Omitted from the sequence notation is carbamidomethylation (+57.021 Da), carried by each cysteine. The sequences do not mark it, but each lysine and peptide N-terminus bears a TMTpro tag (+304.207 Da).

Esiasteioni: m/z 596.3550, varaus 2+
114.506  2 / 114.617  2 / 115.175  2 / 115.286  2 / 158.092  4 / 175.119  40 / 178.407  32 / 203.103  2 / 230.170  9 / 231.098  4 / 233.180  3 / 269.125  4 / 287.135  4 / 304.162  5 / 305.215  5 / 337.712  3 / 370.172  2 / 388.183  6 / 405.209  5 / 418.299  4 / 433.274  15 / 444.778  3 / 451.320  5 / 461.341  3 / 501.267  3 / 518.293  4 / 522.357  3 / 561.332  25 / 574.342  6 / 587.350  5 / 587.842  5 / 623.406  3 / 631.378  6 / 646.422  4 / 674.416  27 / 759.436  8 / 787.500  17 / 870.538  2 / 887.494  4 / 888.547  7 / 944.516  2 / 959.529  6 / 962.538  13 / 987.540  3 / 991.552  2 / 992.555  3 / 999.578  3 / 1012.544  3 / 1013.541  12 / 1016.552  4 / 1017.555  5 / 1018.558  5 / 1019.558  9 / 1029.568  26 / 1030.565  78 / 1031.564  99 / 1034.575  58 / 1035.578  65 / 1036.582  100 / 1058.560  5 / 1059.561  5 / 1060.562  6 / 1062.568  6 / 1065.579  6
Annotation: y1 +R 175.119, y2 +E 304.162, y3 +T 405.209, y4 +L 518.293, y5 +L 631.378, y6 +Q 759.436, b1 +Q 433.274, b2 +Q 561.332, b3 +L 674.416, b4 +L 787.500, b5 +T 888.547, y1-NH3 158.092, y2-NH3 287.135, y3-NH3 388.183, y4-NH3 501.267, b5-H2O 870.538, b6-H2O 999.578, a3 646.422, precursor-H2O(2+) 587.350, precursor-NH3(2+) 587.842, whole tag 305.215
Sequences that fit:
#1 QQLLTER, very high
Mods: only the fixed ones
Formula: C45[13C]7H91N13[15N]2O16
Calculated monoisotopic mass: 1190.6944 Da
Backbone bonds with an ion: 6 of 6
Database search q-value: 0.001
Protein match: SWI/SNF complex subunit SMARCC1 (SMARCC1, Q92922)
Position in protein: 933-939
Observed mass: 1190.695 Da
Residues the ladder does not order: none

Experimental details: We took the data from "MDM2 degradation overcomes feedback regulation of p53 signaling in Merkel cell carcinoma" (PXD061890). Sample origin: Homo sapiens. Proteolysis was carried out with trypsin. Measured on Orbitrap Fusion Lumos (HCD).